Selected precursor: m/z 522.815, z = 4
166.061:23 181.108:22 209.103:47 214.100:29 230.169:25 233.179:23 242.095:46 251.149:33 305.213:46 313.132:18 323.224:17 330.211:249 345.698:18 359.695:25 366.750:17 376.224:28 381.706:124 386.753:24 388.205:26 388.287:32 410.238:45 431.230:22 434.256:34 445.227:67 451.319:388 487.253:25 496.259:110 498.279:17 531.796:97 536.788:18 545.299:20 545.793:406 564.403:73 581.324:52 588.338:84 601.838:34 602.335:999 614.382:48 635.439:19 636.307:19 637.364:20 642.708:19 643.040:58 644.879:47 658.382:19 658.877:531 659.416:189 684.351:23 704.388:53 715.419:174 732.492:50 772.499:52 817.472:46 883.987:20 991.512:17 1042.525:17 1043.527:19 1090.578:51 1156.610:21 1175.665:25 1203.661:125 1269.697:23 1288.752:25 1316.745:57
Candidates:
  [TMTpro]-ERGDQTVLILHAK[TMTpro]	99%
Formula: C80[13C]14H160N22[15N]4O26; Calculated mass: 2087.2348 Da; Taxon: Homo sapiens; Residues the ladder does not order: R2-D4, Q5-T6, H11-A12
What each peak is:
166.061 23 ?
181.108 22 HA-CO internal
209.103 47 HA internal
214.100 29 ?
230.169 25 ?
233.179 23 ?
242.095 46 ?
251.149 33 LH internal
305.213 46 whole tag
313.132 18 ?
323.224 17 ?
330.211 249 y3 2+
345.698 18 ?
359.695 25 ?
366.750 17 ?
376.224 28 ?
381.706 124 b4 2+
386.753 24 y4 2+
388.205 26 ?
388.287 32 ?
410.238 45 ?
431.230 22 ?
434.256 34 b1
445.227 67 ?
451.319 388 y1
487.253 25 b6-H2O 2+
496.259 110 b6 2+
498.279 17 ?
531.796 97 ?
536.788 18 b7-H2O 2+
545.299 20 ?
545.793 406 b7 2+
564.403 73 ?
581.324 52 ?
588.338 84 ?
601.838 34 ?
602.335 999 b8 2+
614.382 48 ?
635.439 19 ?
636.307 19 ?
637.364 20 ?
642.708 19 ?
643.040 58 ?
644.879 47 ?
658.382 19 ?
658.877 531 b9 2+
659.416 189 y3
684.351 23 ?
704.388 53 ?
715.419 174 b10 2+
732.492 50 ?
772.499 52 y4
817.472 46 ?
883.987 20 ?
991.512 17 b6
1042.525 17 ?
1043.527 19 ?
1090.578 51 b7
1156.610 21 ?
1175.665 25 a8
1203.661 125 b8
1269.697 23 ?
1288.752 25 a9
1316.745 57 b9

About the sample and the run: Material from Homo sapiens was analysed. Sample conditions: strain: SK-N-BE(2)C; material: cells; medium: DMEM with 10% fetal bovine serum; mixed conditions: Regorafenib vs DMSO vehicle, DHODH shRNA knockdown vs LacZ control; fraction: fraction 7. Proteolysis was carried out with trypsin. The instrument was Orbitrap Fusion Lumos, and the fragmentation method was HCD.